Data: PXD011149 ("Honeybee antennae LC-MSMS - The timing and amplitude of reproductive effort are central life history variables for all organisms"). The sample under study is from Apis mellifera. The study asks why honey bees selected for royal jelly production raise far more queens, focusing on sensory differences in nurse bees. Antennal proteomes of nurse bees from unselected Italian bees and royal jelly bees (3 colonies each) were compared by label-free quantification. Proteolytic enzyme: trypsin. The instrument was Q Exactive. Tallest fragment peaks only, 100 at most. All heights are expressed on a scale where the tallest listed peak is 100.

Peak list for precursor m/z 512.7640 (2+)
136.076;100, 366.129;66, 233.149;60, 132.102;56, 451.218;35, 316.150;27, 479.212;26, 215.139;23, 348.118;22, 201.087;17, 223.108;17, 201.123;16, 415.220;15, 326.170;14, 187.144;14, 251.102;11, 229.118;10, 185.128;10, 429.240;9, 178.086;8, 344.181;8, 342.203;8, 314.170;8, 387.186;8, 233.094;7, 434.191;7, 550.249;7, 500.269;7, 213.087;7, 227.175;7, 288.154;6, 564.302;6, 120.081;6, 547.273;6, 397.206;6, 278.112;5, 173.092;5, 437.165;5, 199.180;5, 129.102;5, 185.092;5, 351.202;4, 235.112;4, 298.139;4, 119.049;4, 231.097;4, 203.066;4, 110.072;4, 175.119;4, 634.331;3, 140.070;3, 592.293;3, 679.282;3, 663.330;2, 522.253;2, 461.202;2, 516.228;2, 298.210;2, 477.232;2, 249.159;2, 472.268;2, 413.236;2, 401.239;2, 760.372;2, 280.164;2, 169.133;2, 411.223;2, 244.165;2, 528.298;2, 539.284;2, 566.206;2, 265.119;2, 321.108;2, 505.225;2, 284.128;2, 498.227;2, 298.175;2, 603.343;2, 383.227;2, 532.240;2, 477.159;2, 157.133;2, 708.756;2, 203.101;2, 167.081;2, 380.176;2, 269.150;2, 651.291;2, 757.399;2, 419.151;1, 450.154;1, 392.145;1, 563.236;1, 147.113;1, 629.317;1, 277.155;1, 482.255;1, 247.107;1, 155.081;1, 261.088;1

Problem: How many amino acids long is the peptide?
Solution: The peptide is 9 residues long.

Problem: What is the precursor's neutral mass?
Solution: 1023.513 Da, found by subtracting 1.00728 from the m/z and multiplying the difference by 2.

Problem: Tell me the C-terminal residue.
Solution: Leucine or isoleucine, symbol L/I.

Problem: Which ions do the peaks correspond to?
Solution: 132.102: y(1) +L, 233.149: y(2) +T, 251.102: b(2) +YS, 366.129: b(3) +D, 479.212: b(4) +I, 592.293: b(5) +I, 663.330: b(6) +A, 215.139: y(2)-H2O, 344.181: y(3)-H2O, 415.220: y(4)-H2O, 528.298: y(5)-H2O, 233.094: b(2)-H2O, 348.118: b(3)-H2O, 461.202: b(4)-H2O, 223.108: a(2), 451.218: a(4), 564.302: a(5), 157.133: IA-CO internal, 173.092: AE-CO internal, 185.128: IA internal, 199.180: II-CO internal, 201.087: AE internal, 201.123: DI-CO internal, 203.066: SD internal, 203.101: ET-CO internal, 213.087: ET-H2O internal, 227.175: II internal, 229.118: DI internal, 231.097: ET internal, 298.139: SDI-H2O internal, 298.210: IIA internal, 314.170: IAE internal, 316.150: SDI internal, 342.203: DII internal, 413.236: DIIA internal, 136.076: imm. Y

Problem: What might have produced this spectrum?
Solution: YSDIIAETL (99%)

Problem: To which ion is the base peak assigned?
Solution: That peak, m/z 136.076, is imm. Y: the immonium ion of tyrosine.

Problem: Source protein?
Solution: Oligomycin sensitivity conferral protein (409236, A0A7M7R5W9), residues 199 to 207.

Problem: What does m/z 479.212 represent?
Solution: m/z 479.212: b(4), the first 4 residues (YSDI), charge 1+.

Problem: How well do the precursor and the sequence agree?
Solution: The m/z calculates to 512.7635, so the error is +1.0 ppm.